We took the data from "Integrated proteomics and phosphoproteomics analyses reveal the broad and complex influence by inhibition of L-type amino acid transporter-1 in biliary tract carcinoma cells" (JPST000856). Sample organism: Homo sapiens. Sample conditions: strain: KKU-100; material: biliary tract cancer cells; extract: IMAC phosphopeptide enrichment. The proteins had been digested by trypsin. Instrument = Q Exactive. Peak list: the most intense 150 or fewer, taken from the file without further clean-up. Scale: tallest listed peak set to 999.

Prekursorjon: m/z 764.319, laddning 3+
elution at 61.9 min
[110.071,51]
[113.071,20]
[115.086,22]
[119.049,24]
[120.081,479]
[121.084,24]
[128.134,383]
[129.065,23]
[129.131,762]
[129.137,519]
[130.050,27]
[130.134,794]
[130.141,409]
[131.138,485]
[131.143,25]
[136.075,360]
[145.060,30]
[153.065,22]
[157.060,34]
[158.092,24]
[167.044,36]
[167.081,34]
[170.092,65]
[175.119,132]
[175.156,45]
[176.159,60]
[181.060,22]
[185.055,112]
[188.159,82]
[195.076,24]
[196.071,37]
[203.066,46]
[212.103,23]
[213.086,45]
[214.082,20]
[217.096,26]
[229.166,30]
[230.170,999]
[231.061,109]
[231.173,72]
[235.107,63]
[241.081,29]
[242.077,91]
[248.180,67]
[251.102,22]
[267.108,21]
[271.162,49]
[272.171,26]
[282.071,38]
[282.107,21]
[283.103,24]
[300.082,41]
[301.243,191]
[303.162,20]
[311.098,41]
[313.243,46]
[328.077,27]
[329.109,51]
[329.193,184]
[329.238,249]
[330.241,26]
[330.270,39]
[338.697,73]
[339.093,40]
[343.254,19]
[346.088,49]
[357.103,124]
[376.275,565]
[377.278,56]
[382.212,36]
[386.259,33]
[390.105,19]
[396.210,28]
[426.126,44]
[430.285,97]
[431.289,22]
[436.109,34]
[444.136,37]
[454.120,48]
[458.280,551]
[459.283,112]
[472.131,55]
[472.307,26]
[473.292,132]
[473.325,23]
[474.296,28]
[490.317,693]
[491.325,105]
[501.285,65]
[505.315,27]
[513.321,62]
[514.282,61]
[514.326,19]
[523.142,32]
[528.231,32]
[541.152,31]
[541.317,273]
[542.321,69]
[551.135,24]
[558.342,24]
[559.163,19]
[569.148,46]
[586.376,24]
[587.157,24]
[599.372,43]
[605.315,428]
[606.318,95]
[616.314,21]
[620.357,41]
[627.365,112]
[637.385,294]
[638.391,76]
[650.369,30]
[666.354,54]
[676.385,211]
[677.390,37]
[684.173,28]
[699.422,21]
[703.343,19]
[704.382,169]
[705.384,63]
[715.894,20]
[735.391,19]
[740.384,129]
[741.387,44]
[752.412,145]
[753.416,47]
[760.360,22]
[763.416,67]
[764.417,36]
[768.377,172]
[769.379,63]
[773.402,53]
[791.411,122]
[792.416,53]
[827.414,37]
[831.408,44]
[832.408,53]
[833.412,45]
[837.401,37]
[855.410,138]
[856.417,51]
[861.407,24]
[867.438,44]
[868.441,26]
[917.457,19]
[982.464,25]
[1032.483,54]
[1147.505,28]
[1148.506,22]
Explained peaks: 376.275 y1+ +K[TMT6plex], 490.317 y2+ +N, 637.385 y3+ +F, 752.412 y4+ +D, 867.438 y5+ +D, 982.464 y6+ +D, 329.238 b1+ +[TMT6plex]-V, 458.280 b2+ +E, 605.315 b3+ +M[Oxidation], 768.377 b4+ +Y, 855.410 b5+ +S, 472.307 y2-H2O+, 473.292 y2-NH3+, 620.357 y3-NH3+, 735.391 y4-NH3+, 541.317 b3-CH4SO+, 704.382 b4-CH4SO+, 791.411 b5-CH4SO+, 837.401 b5-H2O+, 301.243 a1+, 430.285 a2+, 740.384 a4+, 827.414 a5+, 145.060 int. SG, 203.066 int. DD-CO, 231.061 int. DD, 251.102 int. YS, 346.088 int. DDD, 120.081 imm. F, 136.075 imm. Y, 230.170 cleaved tag, 128.134 reporter, 129.131 reporter, 129.137 reporter, 130.134 reporter, 130.141 reporter, 131.138 reporter, 131.143 reporter, 121.084 imm. F isotope, 231.173 cleaved tag isotope, 330.241 b1+ isotope, 377.278 y1+ isotope, 431.289 a2+ isotope, 459.283 b2+ isotope, 474.296 y2-NH3+ isotope, 491.325 y2+ isotope, 542.321 b3-CH4SO+ isotope, 606.318 b3+ isotope, 638.391 y3+ isotope, 705.384 b4-CH4SO+ isotope, 741.387 a4+ isotope, 753.416 y4+ isotope, 769.379 b4+ isotope, 792.416 b5-CH4SO+ isotope, 856.417 b5+ isotope, 868.441 y5+ isotope
Rank 1: [TMT6plex]-VEM[Oxidation]YSGS[Phospho]DDDDDFNK[TMT6plex]
Match confidence: 95%
Formula: C87[13C]8H142N19[15N]2O40PS
Share of listed intensity explained: 73%
Cleavages seen: 11 of 14
From protein: Eukaryotic translation initiation factor 5B (EIF5B, O60841)
Taxon: Homo sapiens